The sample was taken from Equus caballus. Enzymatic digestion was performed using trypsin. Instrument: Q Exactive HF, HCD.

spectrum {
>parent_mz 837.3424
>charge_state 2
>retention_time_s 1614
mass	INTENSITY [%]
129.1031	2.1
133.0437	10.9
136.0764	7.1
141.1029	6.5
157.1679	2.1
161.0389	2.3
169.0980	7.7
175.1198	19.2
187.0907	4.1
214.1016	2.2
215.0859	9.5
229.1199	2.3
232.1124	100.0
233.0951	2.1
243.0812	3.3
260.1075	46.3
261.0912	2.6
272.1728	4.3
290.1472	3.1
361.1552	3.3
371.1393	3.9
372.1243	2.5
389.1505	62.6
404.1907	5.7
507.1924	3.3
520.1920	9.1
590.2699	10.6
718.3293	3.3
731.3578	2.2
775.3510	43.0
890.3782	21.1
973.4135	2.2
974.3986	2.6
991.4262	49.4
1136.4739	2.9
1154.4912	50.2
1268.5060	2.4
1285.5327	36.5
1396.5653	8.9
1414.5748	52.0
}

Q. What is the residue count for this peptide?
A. 13 residues.

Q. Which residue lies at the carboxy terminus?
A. The residue is arginine (R).

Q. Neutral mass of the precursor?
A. 1672.670 Da, i.e. (m/z − 1.00728) × 2.

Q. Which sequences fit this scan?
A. {"C(+57.02)VEMYTDGQWNDR": 0.99}

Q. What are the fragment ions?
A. y1 +R = 175.1198 | y2 +D = 290.1472 | y3 +N = 404.1907 | y4 +W = 590.2699 | y5 +Q = 718.3293 | y6 +G = 775.3510 | y7 +D = 890.3782 | y8 +T = 991.4262 | y9 +Y = 1154.4912 | y10 +M = 1285.5327 | y11 +E = 1414.5748 | b2 +C(+57.02)V = 260.1075 | b3 +E = 389.1505 | b4 +M = 520.1920 | y8-H2O = 973.4135 | y8-NH3 = 974.3986 | y9-H2O = 1136.4739 | y10-NH3 = 1268.5060 | y11-H2O = 1396.5653 | b3-H2O = 371.1393 | a1 = 133.0437 | a2 = 232.1124 | a3 = 361.1552 | int VE = 229.1199 | int EM-CO = 233.0951 | int EM-H2O = 243.0812 | int EM = 261.0912 | immonium Y = 136.0764

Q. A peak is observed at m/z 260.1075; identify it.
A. Ion b2 is the peak at m/z 260.1075: the first 2 residues (CV), charge 1+.

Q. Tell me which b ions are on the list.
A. b2, b3 and b4.